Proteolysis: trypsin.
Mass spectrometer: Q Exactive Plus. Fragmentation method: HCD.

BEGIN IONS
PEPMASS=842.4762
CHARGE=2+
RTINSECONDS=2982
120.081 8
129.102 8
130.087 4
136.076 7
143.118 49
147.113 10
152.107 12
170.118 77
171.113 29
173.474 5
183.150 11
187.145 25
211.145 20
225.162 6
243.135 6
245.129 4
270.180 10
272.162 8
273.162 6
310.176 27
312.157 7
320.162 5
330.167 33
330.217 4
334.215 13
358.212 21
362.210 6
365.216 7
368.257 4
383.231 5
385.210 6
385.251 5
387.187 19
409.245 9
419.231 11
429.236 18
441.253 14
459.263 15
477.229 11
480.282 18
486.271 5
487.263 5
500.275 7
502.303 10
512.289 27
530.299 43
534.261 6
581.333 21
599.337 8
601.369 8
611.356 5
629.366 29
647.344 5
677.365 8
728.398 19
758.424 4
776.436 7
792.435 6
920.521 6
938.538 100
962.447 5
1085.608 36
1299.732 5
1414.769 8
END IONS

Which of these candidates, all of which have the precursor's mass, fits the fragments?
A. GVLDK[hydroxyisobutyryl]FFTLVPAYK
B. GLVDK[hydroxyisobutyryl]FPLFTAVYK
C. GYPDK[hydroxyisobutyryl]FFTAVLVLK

B, sequence GLVDK[hydroxyisobutyryl]FPLFTAVYK. For the b and y ions, the match counts are 9 for A, 14 for B and 1 for C.

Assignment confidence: high
Identified fragments: {"immonium F": 120.081, "y1-H2O": 129.102, "y1-NH3": 130.087, "immonium Y": 136.076, "a2": 143.118, "y1": 147.113, "b2": 171.113, "int. PL-CO": 183.150, "int. PL": 211.145, "int. FP": 245.129, "b3": 270.180, "int. TAV": 272.162, "y2": 310.176, "int. FTA": 320.162, "int. DK[hydroxyisobutyryl]": 330.167, "int. K[hydroxyisobutyryl]F-CO": 334.215, "int. FPL": 358.212, "int. K[hydroxyisobutyryl]F": 362.210, "b4": 385.210, "y3": 409.245, "int. FTAV": 419.231, "int. VDK[hydroxyisobutyryl]": 429.236, "int. K[hydroxyisobutyryl]FP": 459.263, "y4": 480.282, "int. PLFTA": 530.299, "y5": 581.333, "b5": 599.337, "int. PLFTAV": 629.366, "y6": 728.398, "y8-H2O": 920.521, "y8": 938.538, "y9": 1085.608, "y10": 1299.732, "y11": 1414.769}